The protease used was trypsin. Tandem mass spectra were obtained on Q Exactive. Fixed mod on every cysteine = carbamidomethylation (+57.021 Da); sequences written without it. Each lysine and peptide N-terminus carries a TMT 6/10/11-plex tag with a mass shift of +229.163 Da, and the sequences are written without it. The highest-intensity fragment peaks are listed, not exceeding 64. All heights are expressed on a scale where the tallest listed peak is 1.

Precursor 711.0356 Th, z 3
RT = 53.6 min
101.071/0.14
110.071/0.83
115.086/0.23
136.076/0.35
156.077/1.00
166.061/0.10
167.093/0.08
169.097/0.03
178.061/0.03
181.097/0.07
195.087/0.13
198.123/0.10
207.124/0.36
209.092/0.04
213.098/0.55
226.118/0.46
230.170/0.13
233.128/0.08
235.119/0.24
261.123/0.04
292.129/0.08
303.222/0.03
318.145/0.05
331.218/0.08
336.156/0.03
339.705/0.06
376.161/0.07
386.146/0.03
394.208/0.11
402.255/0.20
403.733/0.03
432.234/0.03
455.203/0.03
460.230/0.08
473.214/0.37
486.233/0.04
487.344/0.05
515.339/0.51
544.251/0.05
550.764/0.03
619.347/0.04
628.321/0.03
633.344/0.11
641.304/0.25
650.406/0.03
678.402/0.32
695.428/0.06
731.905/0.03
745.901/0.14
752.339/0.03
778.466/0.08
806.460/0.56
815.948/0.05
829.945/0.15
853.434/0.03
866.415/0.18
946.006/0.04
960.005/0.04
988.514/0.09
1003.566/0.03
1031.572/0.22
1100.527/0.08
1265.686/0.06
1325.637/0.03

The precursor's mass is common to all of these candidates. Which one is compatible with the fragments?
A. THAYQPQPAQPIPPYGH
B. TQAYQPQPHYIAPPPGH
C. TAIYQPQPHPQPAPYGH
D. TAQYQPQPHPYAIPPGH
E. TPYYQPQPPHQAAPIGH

C, namely TAIYQPQPHPQPAPYGH. Count of matched b and y ions: 8 for A, 5 for B, 22 for C, 6 for D and 5 for E.

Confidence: near certain
Identified fragments: 101.071 = Q immonium; 110.071 = H immonium; 136.076 = Y immonium; 156.077 = y1; 169.097 = PA internal; 195.087 = y2-18; 198.123 = QP-28 internal; 207.124 = PH-28 internal; 213.098 = y2; 226.118 = QP internal; 230.170 = whole tag; 233.128 = PY-28 internal; 235.119 = PH internal; 261.123 = PY internal; 292.129 = YQ internal; 303.222 = a1; 318.145 = PYG internal; 331.218 = b1; 376.161 = y3; 394.208 = PQPA internal; 402.255 = b2; 455.203 = y4-18; 460.230 = PQPH internal; 473.214 = y4; 486.233 = PAPYG internal; 487.344 = a3; 515.339 = b3; 544.251 = y5; 550.764 = y10^2+; 628.321 = PHPQPA internal; 633.344 = b9^2+; 641.304 = y6; 650.406 = a4; 678.402 = b4; 745.901 = b11^2+; 752.339 = y7-17; 778.466 = a5; 806.460 = b5; 829.945 = b13^2+; 866.415 = y8; 960.005 = b15^2+; 988.514 = b16^2+; 1031.572 = b7; 1100.527 = y10; 1265.686 = b9; 1325.637 = y12